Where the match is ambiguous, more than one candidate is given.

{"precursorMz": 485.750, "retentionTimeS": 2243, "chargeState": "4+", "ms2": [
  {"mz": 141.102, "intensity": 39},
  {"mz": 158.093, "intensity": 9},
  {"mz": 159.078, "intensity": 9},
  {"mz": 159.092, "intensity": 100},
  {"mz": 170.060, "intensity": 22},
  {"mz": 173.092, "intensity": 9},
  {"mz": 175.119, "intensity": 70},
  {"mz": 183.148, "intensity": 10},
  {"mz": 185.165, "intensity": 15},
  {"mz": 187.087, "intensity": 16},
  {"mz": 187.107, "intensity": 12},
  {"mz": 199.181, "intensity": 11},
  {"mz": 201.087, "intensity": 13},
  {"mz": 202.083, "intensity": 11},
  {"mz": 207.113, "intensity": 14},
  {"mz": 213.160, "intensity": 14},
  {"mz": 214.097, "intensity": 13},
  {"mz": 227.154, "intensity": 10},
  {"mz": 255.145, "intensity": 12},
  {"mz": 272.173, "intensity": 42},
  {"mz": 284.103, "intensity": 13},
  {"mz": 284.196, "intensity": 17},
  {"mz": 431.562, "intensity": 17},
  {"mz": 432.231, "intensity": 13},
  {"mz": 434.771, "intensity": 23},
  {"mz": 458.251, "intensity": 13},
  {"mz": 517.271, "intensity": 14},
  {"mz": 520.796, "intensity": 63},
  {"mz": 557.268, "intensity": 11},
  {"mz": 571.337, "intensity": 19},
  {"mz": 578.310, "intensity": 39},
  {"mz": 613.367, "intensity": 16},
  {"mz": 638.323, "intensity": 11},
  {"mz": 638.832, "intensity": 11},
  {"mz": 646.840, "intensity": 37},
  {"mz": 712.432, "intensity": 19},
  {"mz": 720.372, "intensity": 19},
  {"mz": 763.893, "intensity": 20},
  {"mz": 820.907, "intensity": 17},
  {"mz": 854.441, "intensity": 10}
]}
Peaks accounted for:
y1 +R: 175.12
y5: 613.37
y6 +V: 712.43
y7^2+ +R: 434.77
y9^2+ +GD: 520.80
y10^2+ +D: 578.31
y11^2+ +H: 646.84
y11^3+: 431.56
y12^2+ +F: 720.37
y13^2+ +S: 763.89
y14^2+ +N: 820.91
y1-NH3: 158.09
y11-NH3^2+: 638.32
a2: 272.17
int(IV-CO): 185.17
int(NS): 202.08
int(IV): 213.16
imm W: 159.09
Plausible peptides:
1. LWNSFHDGDRVEPIVR (confidence 0.99)
Mods: none; Chemical formula: C87H130N26O25; Backbone bonds with an ion: 10 of 15; From protein: NAD(P)H-dependent D-xylose reductase XYR1 (MMYC01_200658, A0A175WGS1); Protein positions: 79-94; Taxon: Madurella mycetomatis; Neutral mass: 1938.971 Da; Residues the ladder does not order: L1-W2, G8-D9, E12-V15

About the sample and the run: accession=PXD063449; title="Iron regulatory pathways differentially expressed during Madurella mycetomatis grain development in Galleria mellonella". Biological source: Madurella mycetomatis. The sample: strain: MM55; material: mycelia; treatment: iron limitation; time: 7 days; medium: iron-deplete yeast nitrogen base with glucose and glutamine, pH 6.5; extract: SDS lysate, FASP tryptic digest. Proteolysis: trypsin. Measured on Q Exactive (HCD).